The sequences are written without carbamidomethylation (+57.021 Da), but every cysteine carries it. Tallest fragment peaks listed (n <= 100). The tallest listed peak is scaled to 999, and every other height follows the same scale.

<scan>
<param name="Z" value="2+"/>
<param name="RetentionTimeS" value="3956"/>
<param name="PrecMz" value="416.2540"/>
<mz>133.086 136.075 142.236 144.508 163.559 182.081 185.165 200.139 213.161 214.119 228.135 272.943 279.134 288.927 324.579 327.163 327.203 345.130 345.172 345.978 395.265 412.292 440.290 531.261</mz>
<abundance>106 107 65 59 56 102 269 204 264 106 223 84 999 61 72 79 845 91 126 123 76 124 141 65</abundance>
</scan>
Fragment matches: 182.08 -> y1, 279.13 -> y2, 213.16 -> b2, 327.20 -> b3, 440.29 -> b4, 185.17 -> a2, 412.29 -> a4, 200.14 -> NI-CO internal, 214.12 -> VN internal, 228.14 -> NI internal, 136.08 -> Y immonium
Shortlist: {"LVNILPY": "secure"}
Modified residues: none
Precursor error: +3.9 ppm
Intensity explained: 76%
Bonds covered: 5 of 6
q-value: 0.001
Observed mass: 830.493 Da
Specificity: one end was not made by the enzyme
Order taken from the database: L1-V2

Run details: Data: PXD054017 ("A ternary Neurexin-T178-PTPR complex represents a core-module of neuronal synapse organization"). Organisms in this study: Mus musculus and Rattus norvegicus. Sample details: genotype: T178B knockdown (shRNA); treatment: affinity purification with anti-PTPRS; method: Q Exactive HF-X, HCD top25. The digestion used trypsin.